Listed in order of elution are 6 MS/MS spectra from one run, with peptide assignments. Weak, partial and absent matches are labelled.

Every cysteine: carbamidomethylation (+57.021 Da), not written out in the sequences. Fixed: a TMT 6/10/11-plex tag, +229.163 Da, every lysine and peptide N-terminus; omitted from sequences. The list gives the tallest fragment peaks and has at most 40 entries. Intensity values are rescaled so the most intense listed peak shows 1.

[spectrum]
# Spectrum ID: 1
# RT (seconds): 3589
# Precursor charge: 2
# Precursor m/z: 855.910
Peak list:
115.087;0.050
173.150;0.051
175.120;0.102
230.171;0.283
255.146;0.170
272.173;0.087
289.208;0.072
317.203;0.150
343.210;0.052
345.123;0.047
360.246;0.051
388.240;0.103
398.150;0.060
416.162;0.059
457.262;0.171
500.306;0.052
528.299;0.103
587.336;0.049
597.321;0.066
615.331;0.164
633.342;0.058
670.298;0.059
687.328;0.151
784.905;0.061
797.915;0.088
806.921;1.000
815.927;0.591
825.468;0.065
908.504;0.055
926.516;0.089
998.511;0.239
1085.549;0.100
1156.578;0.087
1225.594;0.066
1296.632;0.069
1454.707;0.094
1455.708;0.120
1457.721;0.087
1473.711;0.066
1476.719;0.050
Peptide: SAS(+79.97)ASPLTPCSAPR
P(correct): 98%
Alternatives: none in contention
Matched intensity: 69%
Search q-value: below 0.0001
Organism: Mus musculus
Peak annotations: 806.921 = precursor-H3PO4++; 230.171 = whole tag; 998.511 = y9; 457.262 = b3-H3PO4; 255.146 = y2-NH3; 615.331 = b5-H3PO4; 687.328 = y6; 317.203 = b1; 528.299 = b4-H3PO4; 388.240 = b2; 175.120 = y1; 1085.549 = y10; 926.516 = b8-H3PO4; 1156.578 = y11; 272.173 = y2; 289.208 = a1; 1296.632 = y13-H3PO4; 1225.594 = y12-H3PO4; 825.468 = b7-H3PO4; 670.298 = y6-NH3; 416.162 = int(PCSA); 343.210 = y3; 360.246 = a2; 345.123 = int(PCS)

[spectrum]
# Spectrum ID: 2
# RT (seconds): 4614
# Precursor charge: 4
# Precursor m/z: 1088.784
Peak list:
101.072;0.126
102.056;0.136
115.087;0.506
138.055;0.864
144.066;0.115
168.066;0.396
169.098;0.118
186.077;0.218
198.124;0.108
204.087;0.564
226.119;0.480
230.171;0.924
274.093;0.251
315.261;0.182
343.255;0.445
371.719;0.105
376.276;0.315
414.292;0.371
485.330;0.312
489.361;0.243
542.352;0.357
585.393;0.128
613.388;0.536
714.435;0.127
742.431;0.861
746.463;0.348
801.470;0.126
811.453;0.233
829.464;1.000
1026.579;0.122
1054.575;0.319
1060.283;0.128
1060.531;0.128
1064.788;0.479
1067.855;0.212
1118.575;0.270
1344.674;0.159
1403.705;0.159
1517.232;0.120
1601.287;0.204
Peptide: LAAGAESPQPASGNS(+79.97)PSEDDRSKSAPTSPCDQELK
P(correct): 45%
Alternatives: LAAGAESPQPAS(+79.97)GNSPSEDDRSKSAPTSPCDQELK [10%]; LAAGAESPQPASGNSPSEDDRSKS(+79.97)APTSPCDQELK [10%]; LAAGAESPQPASGNSPSEDDRS(+79.97)KSAPTSPCDQELK [10%]; something unlisted [25%]
The doubt is over which residue is modified.
Peak annotations for the first candidate: 829.464 = b7; 230.171 = whole tag; 742.431 = b6; 613.388 = b5; 226.119 = int(PQ); 343.255 = b1; 414.292 = b2; 542.352 = b4; 746.463 = y4; 1054.575 = b9; 376.276 = y1; 485.330 = b3; 1118.575 = y7; 489.361 = y2; 811.453 = b7-H2O; 315.261 = a1; 1344.674 = y20-NH3++; 1403.705 = y10; 102.056 = imm. E; 585.393 = a5; 714.435 = a6; 801.470 = a7; 101.072 = imm. Q; 1026.579 = a9; 169.098 = int(PA); 198.124 = int(PQ-CO)

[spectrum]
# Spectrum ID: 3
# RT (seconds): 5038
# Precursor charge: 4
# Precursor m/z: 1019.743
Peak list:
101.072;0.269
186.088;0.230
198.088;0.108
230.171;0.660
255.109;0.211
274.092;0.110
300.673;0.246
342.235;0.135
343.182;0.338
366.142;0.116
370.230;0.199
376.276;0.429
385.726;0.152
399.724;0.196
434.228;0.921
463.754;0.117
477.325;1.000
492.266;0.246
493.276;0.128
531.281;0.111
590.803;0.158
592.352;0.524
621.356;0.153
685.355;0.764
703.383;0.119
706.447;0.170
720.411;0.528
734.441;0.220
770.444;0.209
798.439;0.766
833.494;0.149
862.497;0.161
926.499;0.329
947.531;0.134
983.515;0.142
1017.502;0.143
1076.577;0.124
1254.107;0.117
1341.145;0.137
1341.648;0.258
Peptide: GM(+15.99)PPGLQGQSVSSGSSEIKS(+79.97)DDEGDENLQDTK
P(correct): 30%
Alternatives: GM(+15.99)PPGLQGQS(+79.97)VSSGSSEIKSDDEGDENLQDTK [25%]; GM(+15.99)PPGLQGQSVSSGS(+79.97)SEIKSDDEGDENLQDTK [15%]; GM(+15.99)PPGLQGQSVSSGSS(+79.97)EIKSDDEGDENLQDTK [10%]; something unlisted [20%]
The doubt is over which residue is modified.
Peak annotations for the first candidate: 477.325 = y2; 434.228 = b2; 798.439 = b6; 685.355 = b5; 230.171 = whole tag; 720.411 = y4; 592.352 = y3; 376.276 = y1; 926.499 = b7; 101.072 = imm. Q; 1341.648 = b22-H2O++ isotope; 186.088 = int(QG); 734.441 = b6-CH4SO; 770.444 = a6; 370.230 = b2-CH4SO; 862.497 = b7-CH4SO; 621.356 = b5-CH4SO; 833.494 = y5; 1017.502 = y14-H3PO4++; 983.515 = b8; 1341.145 = b22-H2O++; 947.531 = y6; 493.276 = int(PPGLQ); 1076.577 = y7; 703.383 = y4-NH3; 1254.107 = y19-H3PO4++; 531.281 = b3

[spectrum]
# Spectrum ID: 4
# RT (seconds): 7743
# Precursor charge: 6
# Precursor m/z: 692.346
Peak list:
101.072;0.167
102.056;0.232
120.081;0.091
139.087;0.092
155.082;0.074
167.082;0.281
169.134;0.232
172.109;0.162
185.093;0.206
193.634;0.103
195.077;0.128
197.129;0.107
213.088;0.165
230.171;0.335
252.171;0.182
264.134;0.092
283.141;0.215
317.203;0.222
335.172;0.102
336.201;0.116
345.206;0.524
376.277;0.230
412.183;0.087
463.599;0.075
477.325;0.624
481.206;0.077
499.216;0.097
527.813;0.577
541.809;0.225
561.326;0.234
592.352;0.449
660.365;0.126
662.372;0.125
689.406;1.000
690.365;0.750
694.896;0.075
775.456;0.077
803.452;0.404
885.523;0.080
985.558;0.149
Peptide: SPFEIIS(+79.97)PPASPPEMTGQRVPSAPGQES(+79.97)PVPDTK
P(correct): 40%
Alternatives: SPFEIIS(+79.97)PPAS(+79.97)PPEMTGQRVPSAPGQESPVPDTK [35%]; SPFEIIS(+79.97)PPASPPEMTGQRVPS(+79.97)APGQESPVPDTK [5%]; something unlisted [20%]
The doubt is over which residue is modified.
Organism: Mus musculus
Peak annotations for the first candidate: 689.406 = y4; 690.365 = b4; 477.325 = y2; 345.206 = y4++; 592.352 = y3; 803.452 = b5; 230.171 = whole tag; 167.082 = int(SP-H2O); 561.326 = b3; 102.056 = imm. E; 169.134 = int(VP-CO); 376.277 = y1; 317.203 = b1; 283.141 = int(PGQ); 185.093 = int(SP); 101.072 = imm. Q; 213.088 = int(PD); 985.558 = b7-H3PO4; 662.372 = a4; 336.201 = y4-H2O++; 197.129 = int(VP); 120.081 = imm. F; 412.183 = int(PGQE); 885.523 = y6; 775.456 = a5; 155.082 = int(PG)

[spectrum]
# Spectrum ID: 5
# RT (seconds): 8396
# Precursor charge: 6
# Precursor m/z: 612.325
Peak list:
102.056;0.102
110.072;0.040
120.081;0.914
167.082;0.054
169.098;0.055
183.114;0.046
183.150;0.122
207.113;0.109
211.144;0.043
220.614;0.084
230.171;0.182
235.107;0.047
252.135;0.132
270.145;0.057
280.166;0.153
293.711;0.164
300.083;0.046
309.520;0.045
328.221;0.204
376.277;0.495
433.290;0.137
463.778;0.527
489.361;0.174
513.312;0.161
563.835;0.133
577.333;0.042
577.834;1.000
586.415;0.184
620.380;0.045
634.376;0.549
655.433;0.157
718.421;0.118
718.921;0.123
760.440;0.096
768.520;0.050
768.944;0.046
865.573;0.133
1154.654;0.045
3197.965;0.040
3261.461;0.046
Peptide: HKSDVEIPATVTAFSFEDDSAPLS(+79.97)PLK
P(correct): 90%
Alternatives: none in contention
Matched intensity: 89%
Organism: Mus musculus
Peak annotations: 577.834 = b6++; 120.081 = imm. F; 634.376 = b7++; 463.778 = b4++; 376.277 = y1; 328.221 = y4-H3PO4++; 586.415 = y3; 230.171 = whole tag; 489.361 = y2; 293.711 = y3++; 513.312 = b5++; 655.433 = y4-H3PO4; 433.290 = y6-H3PO4++; 865.573 = y6-H3PO4; 252.135 = int(PAT-H2O); 718.921 = b9++ isotope; 183.150 = int(IP-CO); 718.421 = b9++; 207.113 = int(FS-CO); 102.056 = imm. E; 270.145 = int(PAT); 169.098 = int(PA); 768.520 = y5-H3PO4; 235.107 = int(FS); 768.944 = b10++; 309.520 = b4+++; 1154.654 = b6; 211.144 = int(IP); 110.072 = imm. H

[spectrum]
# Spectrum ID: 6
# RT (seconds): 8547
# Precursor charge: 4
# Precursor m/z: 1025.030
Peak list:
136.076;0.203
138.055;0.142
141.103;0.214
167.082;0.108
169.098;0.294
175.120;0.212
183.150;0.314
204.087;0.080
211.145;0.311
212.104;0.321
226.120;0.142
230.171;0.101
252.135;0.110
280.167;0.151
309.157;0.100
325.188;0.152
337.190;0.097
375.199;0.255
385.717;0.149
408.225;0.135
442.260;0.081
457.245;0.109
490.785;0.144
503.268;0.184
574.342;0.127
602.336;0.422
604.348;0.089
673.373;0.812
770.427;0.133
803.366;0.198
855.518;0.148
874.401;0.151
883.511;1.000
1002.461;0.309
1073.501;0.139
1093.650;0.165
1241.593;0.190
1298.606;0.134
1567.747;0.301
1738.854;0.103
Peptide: EGSVAPLPLYTS(+79.97)PSLPNITLGLPATGPAAGAAGQQDAER
P(correct): 60%
Alternatives: EGSVAPLPLYTSPS(+79.97)LPNITLGLPATGPAAGAAGQQDAER [10%]; EGSVAPLPLYT(+79.97)SPSLPNITLGLPATGPAAGAAGQQDAER [10%]; EGSVAPLPLYTSPSLPNIT(+79.97)LGLPATGPAAGAAGQQDAER [5%]
The doubt is over which residue is modified.
Organism: Mus musculus
Peak annotations for the first candidate: 883.511 = b7; 673.373 = b5; 602.336 = b4; 212.104 = int(PN); 183.150 = int(PL-CO); 211.145 = int(PL); 1002.461 = y10; 1567.747 = y17; 169.098 = int(AP); 375.199 = y3; 141.103 = int(AP-CO); 175.120 = y1; 136.076 = imm. Y; 803.366 = y7; 1241.593 = y13; 503.268 = b3; 1093.650 = b9; 325.188 = int(LPN); 874.401 = y8; 855.518 = a7; 226.120 = int(GPA); 1073.501 = y11; 1298.606 = y14; 770.427 = b6; 574.342 = a4; 230.171 = whole tag

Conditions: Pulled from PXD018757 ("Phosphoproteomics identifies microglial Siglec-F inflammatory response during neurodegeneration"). Derived from Mus musculus. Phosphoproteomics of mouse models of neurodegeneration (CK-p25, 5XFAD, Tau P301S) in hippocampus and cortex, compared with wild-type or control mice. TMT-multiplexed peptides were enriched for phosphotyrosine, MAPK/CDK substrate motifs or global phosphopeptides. Sample details: method: TMT labelled, phosphopeptide enrichment, LC-MS/MS. For digestion, trypsin was used. Precursor fragmentation: HCD.